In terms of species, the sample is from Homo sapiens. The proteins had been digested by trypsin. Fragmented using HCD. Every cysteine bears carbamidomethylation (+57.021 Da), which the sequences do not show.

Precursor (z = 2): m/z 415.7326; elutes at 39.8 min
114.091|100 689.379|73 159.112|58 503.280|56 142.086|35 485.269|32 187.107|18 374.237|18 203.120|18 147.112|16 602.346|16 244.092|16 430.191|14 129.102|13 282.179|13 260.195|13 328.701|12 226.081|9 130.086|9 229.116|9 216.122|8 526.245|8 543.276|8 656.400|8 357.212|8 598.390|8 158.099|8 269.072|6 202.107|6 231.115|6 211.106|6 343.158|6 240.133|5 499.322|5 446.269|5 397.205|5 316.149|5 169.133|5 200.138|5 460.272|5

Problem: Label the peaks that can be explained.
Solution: 147.112 [y1 +K], 260.195 [y2 +I], 374.237 [y3 +N], 503.280 [y4 +E], 602.346 [y5 +V], 689.379 [y6 +S], 142.086 [b1 +[Acetyl]-V], 229.116 [b2 +S], 129.102 [y1-H2O], 130.086 [y1-NH3], 357.212 [y3-NH3], 485.269 [y4-H2O], 211.106 [b2-H2O], 114.091 [a1], 159.112 [internal SV-CO], 187.107 [internal SV], 226.081 [internal EN-H2O], 244.092 [internal EN], 316.149 [internal SVE], 343.158 [internal VEN], 430.191 [internal SVEN]

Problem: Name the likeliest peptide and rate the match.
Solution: [Acetyl]-VSVENIK, 99%